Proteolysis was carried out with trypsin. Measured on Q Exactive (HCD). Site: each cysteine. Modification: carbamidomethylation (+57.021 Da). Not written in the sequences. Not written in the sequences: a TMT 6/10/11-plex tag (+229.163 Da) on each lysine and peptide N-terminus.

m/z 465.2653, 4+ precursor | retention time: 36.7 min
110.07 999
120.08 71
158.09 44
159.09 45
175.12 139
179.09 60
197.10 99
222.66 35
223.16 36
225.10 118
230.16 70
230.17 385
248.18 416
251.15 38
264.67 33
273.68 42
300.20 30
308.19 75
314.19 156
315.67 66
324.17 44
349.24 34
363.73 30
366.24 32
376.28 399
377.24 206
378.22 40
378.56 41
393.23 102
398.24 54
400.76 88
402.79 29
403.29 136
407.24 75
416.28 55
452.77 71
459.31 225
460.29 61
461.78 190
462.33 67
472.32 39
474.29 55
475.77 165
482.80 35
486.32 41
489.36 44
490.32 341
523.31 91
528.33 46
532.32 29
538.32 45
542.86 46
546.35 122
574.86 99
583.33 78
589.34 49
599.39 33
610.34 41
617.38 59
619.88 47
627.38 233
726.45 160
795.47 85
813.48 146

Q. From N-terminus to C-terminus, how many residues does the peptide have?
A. The peptide is 12 residues long.

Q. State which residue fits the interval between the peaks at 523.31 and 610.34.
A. gap=87.03; residue=serine (S); residue mass=87.03

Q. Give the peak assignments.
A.
ion	m/z
y1	376.28
y2	523.31
y3	610.34
b1	377.24
b2	490.32
b3	627.38
b3^2	314.19
b4	726.45
b4^2	363.73
b5	813.48
b5^2	407.24
b6^2	475.77
b7^2	532.32
b8^2	589.34
b8^3	393.23
y2-64	459.31
y3-64	546.35
y4-64	617.38
b5-18	795.47
b5-18^2	398.24
a1	349.24
a2	462.33
a3	599.39
int SH-28	197.10
int IH-28	223.16
int SH	225.10
int IH	251.15
int HVS	324.17
imm H	110.07
imm F	120.08
whole tag	230.17

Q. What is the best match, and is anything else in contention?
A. {"FIHVSHLNASM[Oxidation]K": "almost certain, 99%"}

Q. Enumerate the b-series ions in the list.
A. b1, b2, b3, b4, b5, b6, b7 and b8.